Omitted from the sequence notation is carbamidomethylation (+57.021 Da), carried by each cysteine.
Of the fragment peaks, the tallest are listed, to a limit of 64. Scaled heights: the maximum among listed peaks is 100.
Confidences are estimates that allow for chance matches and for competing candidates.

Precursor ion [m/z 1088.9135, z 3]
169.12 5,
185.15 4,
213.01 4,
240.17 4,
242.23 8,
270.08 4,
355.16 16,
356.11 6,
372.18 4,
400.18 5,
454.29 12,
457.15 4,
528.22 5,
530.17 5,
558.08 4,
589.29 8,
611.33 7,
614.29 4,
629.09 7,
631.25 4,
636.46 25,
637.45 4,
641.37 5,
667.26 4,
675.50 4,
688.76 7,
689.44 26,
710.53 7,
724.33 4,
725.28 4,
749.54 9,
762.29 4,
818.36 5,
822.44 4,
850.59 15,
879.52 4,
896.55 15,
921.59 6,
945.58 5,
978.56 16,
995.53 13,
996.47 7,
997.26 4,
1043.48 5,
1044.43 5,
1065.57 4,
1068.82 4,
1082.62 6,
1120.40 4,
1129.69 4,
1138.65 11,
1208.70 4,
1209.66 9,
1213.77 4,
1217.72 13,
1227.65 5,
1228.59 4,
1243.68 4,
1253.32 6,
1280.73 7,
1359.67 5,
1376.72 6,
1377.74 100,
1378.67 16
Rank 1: AAVLVQQWVSYADTELIPAACGATLPALGLR[Label:13C(6)15N(4)]
Posterior probability: 0.99
Elemental formula: C141[13C]6H236N34[15N]4O43S; Precursor error: -2.0 ppm; Bonds covered: 15 of 30; From protein: Valine--tRNA ligase (VARS1, P26640); Location: 92-122; Species: Homo sapiens; Observed mass: 3263.719 Da; Residues the ladder does not order: A1-V3, L4-V5, Y11-I17, C21-G22, P26-L30
Ion assignments: 185.15 [y(1)] | 242.23 [b(3)] | 355.16 [y(3) or b(4)] | 454.29 [b(5)] | 636.46 [y(6)] | 637.45 [y(6) isotope] | 689.44 [y(14)(2+)] | 710.53 [b(7)] | 749.54 [y(7)] | 822.44 [b(15)-18(2+)] | 850.59 [y(8)] | 896.55 [b(8)] | 921.59 [y(9)] | 978.56 [y(10) or b(9)-17] | 995.53 [b(9)] | 996.47 [b(9) isotope] | 1065.57 [b(10)-17] | 1082.62 [b(10)] | 1138.65 [y(11)] | 1209.66 [y(12)] | 1217.72 [a(11)] | 1227.65 [b(11)-18] | 1280.73 [y(13)] | 1359.67 [y(14)-18] | 1377.74 [y(14)] | 1378.67 [y(14) isotope]

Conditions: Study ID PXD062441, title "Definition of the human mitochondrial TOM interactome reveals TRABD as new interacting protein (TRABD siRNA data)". Sample source (organism): Homo sapiens. Experimental condition: strain: HEK293 Flp-In T-REx; material: whole cell lysate; medium: SILAC DMEM high glucose with 10% dialyzed FBS; time: 72 h after siRNA transfection; silac mix: TRABD siRNA versus non-targeting siRNA. The protease here was trypsin. MS2 spectra: HCD, acquired on Orbitrap Ascend. MS2 resolution: low (0.5 m/z tolerance).